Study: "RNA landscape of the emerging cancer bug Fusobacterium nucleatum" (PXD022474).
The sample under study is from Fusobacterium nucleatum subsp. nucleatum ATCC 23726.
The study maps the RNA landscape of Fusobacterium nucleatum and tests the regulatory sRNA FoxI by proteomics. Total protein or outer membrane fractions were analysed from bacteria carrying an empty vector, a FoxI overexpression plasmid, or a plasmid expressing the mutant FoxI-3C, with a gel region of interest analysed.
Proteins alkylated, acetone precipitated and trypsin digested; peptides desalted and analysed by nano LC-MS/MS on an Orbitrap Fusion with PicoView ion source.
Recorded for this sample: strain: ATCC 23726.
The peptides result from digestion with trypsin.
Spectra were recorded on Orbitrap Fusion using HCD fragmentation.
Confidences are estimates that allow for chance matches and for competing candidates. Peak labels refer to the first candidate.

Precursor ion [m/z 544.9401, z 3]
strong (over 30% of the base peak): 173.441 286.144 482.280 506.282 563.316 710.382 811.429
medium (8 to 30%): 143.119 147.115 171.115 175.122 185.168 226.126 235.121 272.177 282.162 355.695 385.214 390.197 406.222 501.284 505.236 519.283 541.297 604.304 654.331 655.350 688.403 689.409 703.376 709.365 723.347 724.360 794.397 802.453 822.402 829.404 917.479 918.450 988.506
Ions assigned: y1 at 175.122; y2 at 272.177; y5²⁺ at 282.162; y6²⁺ at 355.695; y7²⁺ at 406.222; y4 at 506.282; y11²⁺ at 541.297; y5 at 563.316; y6 at 710.382; b8 at 723.347; y14-NH3²⁺ at 724.360; y7-NH3 at 794.397; y7 at 811.429; b9 at 822.402
Candidates:
#1 APHM(+15.99)VGGGVTFGPHPR	probable, 90%
Molecular formula: C72H109N23O19S; Calculated monoisotopic mass: 1631.7991 Da; Intensity explained: 32%; Bond coverage: 8 of 15; Protein match: Large ribosomal subunit protein uL4 (rplD, Q8RIF6); Taxon: Fusobacterium nucleatum; Residues the ladder does not order: A1-V5, P13-H14
Apparently also in the isolation window: VADVVVDNEK (2+, m/z 544.29): y1 at 147.115; b2 at 171.115; b3 at 286.144; b4 at 385.214; y4 at 505.236; y5 at 604.304; y6 at 703.376; y9 at 988.506